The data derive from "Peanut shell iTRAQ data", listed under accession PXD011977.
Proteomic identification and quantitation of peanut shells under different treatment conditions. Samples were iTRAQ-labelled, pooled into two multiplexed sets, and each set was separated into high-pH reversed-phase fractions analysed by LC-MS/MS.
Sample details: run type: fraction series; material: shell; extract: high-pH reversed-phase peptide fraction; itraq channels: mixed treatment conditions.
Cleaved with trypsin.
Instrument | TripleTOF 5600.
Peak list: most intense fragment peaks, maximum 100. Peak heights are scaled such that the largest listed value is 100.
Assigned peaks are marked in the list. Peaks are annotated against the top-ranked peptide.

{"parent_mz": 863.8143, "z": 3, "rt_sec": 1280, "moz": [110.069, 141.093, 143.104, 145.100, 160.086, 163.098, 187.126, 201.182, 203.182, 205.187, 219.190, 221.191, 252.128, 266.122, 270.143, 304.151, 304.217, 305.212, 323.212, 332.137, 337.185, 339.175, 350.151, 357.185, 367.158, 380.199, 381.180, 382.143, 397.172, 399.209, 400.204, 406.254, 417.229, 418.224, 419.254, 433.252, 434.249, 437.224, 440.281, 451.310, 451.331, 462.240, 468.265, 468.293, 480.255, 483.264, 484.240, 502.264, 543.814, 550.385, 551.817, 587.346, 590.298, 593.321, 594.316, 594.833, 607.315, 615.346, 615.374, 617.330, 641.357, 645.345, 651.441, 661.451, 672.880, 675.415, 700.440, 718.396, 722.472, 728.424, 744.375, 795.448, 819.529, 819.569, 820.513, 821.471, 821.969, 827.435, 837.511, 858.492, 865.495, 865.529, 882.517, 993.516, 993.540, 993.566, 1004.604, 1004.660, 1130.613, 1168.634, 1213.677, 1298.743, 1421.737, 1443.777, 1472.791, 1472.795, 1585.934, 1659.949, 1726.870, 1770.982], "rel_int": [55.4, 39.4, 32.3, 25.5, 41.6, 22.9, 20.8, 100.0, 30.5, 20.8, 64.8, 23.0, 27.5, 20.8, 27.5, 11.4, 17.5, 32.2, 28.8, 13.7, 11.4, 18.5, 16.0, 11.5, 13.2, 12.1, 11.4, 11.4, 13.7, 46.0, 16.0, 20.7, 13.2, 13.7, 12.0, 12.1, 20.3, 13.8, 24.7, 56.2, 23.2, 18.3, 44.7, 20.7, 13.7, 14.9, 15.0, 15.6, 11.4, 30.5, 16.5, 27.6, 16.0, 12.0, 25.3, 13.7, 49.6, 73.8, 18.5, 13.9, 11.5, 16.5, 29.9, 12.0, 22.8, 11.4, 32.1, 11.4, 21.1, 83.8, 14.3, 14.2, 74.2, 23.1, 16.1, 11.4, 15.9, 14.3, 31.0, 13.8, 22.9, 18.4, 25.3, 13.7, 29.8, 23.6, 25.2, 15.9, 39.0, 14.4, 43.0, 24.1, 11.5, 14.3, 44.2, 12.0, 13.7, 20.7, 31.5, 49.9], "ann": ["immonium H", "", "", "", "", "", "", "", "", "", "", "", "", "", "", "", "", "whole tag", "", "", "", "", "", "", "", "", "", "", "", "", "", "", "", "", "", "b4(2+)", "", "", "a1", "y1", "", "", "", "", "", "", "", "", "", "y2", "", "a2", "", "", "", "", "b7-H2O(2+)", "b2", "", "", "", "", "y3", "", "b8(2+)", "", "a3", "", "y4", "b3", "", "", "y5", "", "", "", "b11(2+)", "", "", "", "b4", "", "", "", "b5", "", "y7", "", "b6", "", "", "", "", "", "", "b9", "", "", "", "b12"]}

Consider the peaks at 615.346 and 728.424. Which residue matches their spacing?
Delta = 113.078; match: leucine or isoleucine (L/I) (residue mass 113.084).

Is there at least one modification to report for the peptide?
Affirmative: an iTRAQ 8-plex tag on the N-terminus and an iTRAQ 8-plex tag on K17.

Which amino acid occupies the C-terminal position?
Residue: lysine (K).

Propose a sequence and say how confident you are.
1. [iTRAQ8plex]-YFLHQHTIQLGQPATVK[iTRAQ8plex] | 99%

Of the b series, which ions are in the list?
b2, b3, b4, b5, b6, b8, b9, b11 and b12.

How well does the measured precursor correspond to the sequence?
From the calculated m/z, 863.8302, an error of -18.4 ppm follows.

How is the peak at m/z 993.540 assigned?
m/z 993.540 is assigned as b5, that is, the first 5 residues (YFLHQ), charge 1+.

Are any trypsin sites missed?
No.